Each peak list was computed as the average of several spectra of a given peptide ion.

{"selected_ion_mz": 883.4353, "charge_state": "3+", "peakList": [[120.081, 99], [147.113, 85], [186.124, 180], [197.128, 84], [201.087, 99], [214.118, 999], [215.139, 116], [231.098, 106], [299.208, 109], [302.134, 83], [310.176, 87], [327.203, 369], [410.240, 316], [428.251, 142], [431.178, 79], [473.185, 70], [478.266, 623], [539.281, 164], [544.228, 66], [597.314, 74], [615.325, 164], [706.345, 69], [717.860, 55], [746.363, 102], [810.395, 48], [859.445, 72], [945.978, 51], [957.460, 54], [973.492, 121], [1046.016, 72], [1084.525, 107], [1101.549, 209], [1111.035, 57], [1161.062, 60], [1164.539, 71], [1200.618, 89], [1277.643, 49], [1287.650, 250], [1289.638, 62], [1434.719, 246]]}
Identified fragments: 478.266 [y4], 1287.650 [y11], 1434.719 [y12], 1101.549 [y9], 615.325 [y5], 973.492 [y8], 215.139 [internal LT], 1084.525 [y9-NH3], 746.363 [y6], 120.081 [F immonium], 201.087 [internal AE], 1200.618 [y10], 310.176 [y2], 147.113 [y1], 197.128 [internal LT-H2O], 859.445 [y7], 1046.016 [y18++], 473.185 [internal ELDD], 1161.062 [b21-H2O++], 717.860 [y12++], 945.978 [y16++]
Candidates, best first:
1. GLLTE[+43.9898]AELDDIFSVQNLMHPAYK (prob. 85%)
2. GLLTEAE[+43.9898]LDDIFSVQNLMHPAYK (prob. 15%)
The site of the modification is ambiguous.
PTMs: carboxylation on E5; Elemental formula: C118H182N28O39S; Calculated mass: 2647.2840 Da; Intensity explained: 48%; Backbone bonds with an ion: 13 of 22; Species: Escherichia coli; Stretches of unproven order: G1-E5, A6-E7, L8-I11, P20-A21

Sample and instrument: Taxonomy: Escherichia coli. Spectra were acquired by HCD fragmentation.